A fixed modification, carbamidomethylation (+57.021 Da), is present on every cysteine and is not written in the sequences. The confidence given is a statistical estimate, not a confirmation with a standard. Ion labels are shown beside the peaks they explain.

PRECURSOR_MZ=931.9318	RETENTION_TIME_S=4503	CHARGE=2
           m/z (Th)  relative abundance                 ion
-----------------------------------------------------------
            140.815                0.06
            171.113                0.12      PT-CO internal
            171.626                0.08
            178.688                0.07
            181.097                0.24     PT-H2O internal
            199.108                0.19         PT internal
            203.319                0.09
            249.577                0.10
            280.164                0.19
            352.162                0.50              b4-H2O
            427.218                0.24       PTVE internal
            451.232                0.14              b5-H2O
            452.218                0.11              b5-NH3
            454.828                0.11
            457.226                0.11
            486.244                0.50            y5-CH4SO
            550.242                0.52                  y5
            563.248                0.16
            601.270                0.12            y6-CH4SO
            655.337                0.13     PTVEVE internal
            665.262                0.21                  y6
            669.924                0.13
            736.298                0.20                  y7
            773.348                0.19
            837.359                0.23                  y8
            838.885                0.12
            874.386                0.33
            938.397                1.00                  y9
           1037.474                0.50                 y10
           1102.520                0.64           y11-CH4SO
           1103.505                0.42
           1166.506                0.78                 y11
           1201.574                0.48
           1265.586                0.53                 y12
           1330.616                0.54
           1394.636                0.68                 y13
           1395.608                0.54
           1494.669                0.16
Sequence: GNPTVEVEVTTADGNM(ox)GR [99%]
PTMs: oxidation on M16
Theoretical neutral mass: 1861.8476 Da
Cleavages seen: 9 of 17
Protein's organism: Bdellovibrio bacteriovorus
Observed mass: 1861.849 Da

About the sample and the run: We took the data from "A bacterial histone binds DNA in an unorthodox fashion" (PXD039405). Sample conditions: organism: Bdellovibrio bacteriovorus; material: cells; extract: whole cell extract; method: Q Exactive, HCD, 120 min gradient. For digestion, trypsin was used. Fragmented by HCD.